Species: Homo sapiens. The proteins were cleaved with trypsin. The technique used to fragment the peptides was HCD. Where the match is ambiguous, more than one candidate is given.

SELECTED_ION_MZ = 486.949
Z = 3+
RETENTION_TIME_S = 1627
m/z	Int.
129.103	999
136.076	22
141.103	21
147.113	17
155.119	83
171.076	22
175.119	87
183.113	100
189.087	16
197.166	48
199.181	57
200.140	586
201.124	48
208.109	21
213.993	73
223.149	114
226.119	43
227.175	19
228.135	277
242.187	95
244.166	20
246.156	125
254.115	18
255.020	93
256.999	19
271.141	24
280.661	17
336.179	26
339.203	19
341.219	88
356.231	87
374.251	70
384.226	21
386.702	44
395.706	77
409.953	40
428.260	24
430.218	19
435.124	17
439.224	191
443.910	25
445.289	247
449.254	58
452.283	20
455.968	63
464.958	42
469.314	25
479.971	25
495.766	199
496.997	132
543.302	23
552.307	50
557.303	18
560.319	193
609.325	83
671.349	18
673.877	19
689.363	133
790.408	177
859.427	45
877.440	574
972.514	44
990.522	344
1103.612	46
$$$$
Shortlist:
1. IKNIISTEDAKAR (99%)
Molecular formula: C62H111N19O21 | Share of listed intensity explained: 70% | Neutral mass: 1457.825 Da | Residues the ladder does not order: none
Assigned peaks:
| m/z | ion |
|---|---|
| 171.076 | internal ST-H2O |
| 175.119 | y1 |
| 183.113 | internal IS-H2O |
| 189.087 | internal ST |
| 199.181 | internal II-CO |
| 200.140 | internal AK |
| 201.124 | internal IS |
| 223.149 | y4++ |
| 227.175 | internal II |
| 228.135 | internal NI |
| 242.187 | b2 |
| 246.156 | y2 |
| 280.661 | y5++ |
| 336.179 | y6-H2O++ |
| 339.203 | b3-NH3 |
| 341.219 | internal NII |
| 356.231 | b3 |
| 374.251 | y3 |
| 386.702 | y7-H2O++ |
| 395.706 | y7++ |
| 428.260 | y4-NH3 |
| 430.218 | y8-H2O++ |
| 439.224 | y8++ |
| 445.289 | y4 |
| 449.254 | y12+++ |
| 452.283 | b4-NH3 |
| 469.314 | b4 |
| 495.766 | y9++ |
| 543.302 | b10++ |
| 552.307 | y10++ |
| 560.319 | y5 |
| 609.325 | y11++ |
| 671.349 | y6-H2O |
| 689.363 | y6 |
| 790.408 | y7 |
| 859.427 | y8-H2O |
| 877.440 | y8 |
| 972.514 | y9-H2O |
| 990.522 | y9 |
| 1103.612 | y10 |